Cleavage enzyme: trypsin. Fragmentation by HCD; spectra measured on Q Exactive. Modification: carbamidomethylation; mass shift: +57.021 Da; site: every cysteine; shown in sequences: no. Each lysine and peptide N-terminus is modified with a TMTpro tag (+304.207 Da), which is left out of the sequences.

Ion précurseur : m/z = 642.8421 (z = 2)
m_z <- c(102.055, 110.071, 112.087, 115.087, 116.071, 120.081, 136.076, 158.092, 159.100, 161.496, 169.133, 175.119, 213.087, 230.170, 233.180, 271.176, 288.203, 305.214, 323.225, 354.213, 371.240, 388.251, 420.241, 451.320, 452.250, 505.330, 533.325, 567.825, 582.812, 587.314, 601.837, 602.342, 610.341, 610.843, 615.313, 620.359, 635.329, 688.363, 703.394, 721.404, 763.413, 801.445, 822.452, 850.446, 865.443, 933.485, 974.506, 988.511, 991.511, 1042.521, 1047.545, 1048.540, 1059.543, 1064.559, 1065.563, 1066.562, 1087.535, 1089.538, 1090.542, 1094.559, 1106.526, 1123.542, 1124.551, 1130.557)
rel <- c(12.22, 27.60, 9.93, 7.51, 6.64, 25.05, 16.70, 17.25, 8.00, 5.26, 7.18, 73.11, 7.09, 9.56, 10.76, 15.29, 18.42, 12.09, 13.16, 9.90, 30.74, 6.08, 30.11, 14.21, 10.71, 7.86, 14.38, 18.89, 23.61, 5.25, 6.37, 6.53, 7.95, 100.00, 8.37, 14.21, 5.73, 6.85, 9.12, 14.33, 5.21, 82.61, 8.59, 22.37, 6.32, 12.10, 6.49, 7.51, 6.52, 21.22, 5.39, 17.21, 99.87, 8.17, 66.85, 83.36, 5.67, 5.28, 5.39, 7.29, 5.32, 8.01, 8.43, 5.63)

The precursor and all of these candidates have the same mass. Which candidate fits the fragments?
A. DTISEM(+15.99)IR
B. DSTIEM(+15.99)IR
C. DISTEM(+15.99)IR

It is C, DISTEM(+15.99)IR. Matched b and y ions by option: 6 for A, 6 for B and 8 for C.

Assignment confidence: 0.99
What each peak is:
102.055	immonium E
112.087	immonium R-NH3
158.092	y1-NH3
175.119	y1
271.176	y2-NH3
288.203	y2
305.214	tag ion
371.240	y3-CH4SO
420.241	b1
505.330	a2
533.325	b2
602.342	b3-H2O
610.843	precursor-CH4SO²⁺
620.359	b3
688.363	y6-CH4SO
703.394	b4-H2O
721.404	b4
801.445	y7-CH4SO
822.452	a5
850.446	b5
865.443	y7
933.485	b6-CH4SO